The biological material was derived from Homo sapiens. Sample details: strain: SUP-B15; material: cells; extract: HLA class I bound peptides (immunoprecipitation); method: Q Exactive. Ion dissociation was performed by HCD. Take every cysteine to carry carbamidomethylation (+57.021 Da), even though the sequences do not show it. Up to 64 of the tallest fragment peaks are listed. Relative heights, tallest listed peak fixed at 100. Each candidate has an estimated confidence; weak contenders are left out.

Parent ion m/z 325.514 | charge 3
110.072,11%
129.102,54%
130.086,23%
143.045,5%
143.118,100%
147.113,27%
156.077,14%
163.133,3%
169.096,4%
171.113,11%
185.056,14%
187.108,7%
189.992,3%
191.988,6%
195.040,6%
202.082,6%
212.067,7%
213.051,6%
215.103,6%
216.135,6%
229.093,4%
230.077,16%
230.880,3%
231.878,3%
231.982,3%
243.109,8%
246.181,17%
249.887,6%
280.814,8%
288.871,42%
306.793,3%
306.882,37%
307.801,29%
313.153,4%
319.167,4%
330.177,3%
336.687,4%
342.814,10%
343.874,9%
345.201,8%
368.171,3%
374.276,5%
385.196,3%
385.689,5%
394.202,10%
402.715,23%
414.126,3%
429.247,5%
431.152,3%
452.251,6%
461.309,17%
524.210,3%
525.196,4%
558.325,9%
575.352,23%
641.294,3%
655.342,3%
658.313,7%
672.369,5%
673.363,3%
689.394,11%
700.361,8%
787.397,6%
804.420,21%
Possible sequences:
1) AVDNNSKVK (prob. 0.99)
Monoisotopic mass: 973.5193 Da; Share of listed intensity explained: 60%; Bond coverage: 8 of 8; Source protein: Anamorsin (CIAPIN1, Q6FI81); Organism: Homo sapiens; Neutral mass: 973.520 Da
Fragment assignments: 129.102 -> y1-H2O, 130.086 -> y1-NH3, 143.118 -> a2, 147.113 -> y1, 171.113 -> b2, 187.108 -> VD-CO internal, 202.082 -> NS internal, 215.103 -> VD internal, 216.135 -> SK internal, 229.093 -> NN internal, 230.077 -> DN internal, 246.181 -> y2, 330.177 -> NSK internal, 336.687 -> y6-NH3 2+, 345.201 -> y6 2+, 374.276 -> y3, 394.202 -> y7-NH3 2+, 402.715 -> y7 2+, 429.247 -> NSKV internal, 431.152 -> DNNS internal, 452.251 -> y8 2+, 461.309 -> y4, 558.325 -> y5-NH3, 575.352 -> y5, 672.369 -> y6-NH3, 689.394 -> y6, 787.397 -> y7-NH3, 804.420 -> y7